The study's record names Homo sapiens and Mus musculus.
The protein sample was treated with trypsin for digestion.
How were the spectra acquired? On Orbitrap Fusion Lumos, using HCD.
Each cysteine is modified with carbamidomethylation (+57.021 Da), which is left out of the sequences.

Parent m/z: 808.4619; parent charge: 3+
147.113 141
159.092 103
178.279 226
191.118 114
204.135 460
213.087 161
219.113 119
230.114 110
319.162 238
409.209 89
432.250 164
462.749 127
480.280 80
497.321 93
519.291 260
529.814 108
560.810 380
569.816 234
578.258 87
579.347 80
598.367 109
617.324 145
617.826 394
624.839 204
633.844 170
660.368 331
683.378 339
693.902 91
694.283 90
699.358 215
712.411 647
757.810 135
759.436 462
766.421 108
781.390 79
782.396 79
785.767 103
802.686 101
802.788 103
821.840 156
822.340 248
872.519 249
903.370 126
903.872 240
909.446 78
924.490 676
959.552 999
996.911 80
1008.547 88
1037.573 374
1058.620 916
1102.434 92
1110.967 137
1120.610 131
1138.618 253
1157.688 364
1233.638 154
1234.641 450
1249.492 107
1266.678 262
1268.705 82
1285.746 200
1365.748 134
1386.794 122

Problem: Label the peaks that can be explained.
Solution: y1 +K (147.113) | y5 (660.368) | y6 +V (759.436) | y7 +L (872.519) | y8 +S (959.552) | y8(2+) (480.280) | y9 +V (1058.620) | y9(2+) (529.814) | y10 +V (1157.688) | y10(2+) (579.347) | y11 +Q (1285.746) | y12 +T (1386.794) | y12(2+) (693.902) | b4 (497.321) | b5 +T (598.367) | b6 +N (712.411) | b8 +PD (924.490) | b8(2+) (462.749) | b9 +L (1037.573) | b9(2+) (519.291) | b10 +T (1138.618) | b10(2+) (569.816) | b11 +Q (1266.678) | b11(2+) (633.844) | b12 +V (1365.748) | b12(2+) (683.378) | b3-NH3(2+) (191.118) | b10-H2O (1120.610) | b10-H2O(2+) (560.810) | b11-H2O(2+) (624.839) | prec-NH3(3+) (802.788) | internal PD (213.087) | internal TQ (230.114)

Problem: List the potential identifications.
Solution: RLQVTNPDLTQVVSLVVEREK (very high, 99%)

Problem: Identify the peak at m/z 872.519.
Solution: It is y7 at m/z 872.519: the last 7 residues (LVVEREK), charge 1+.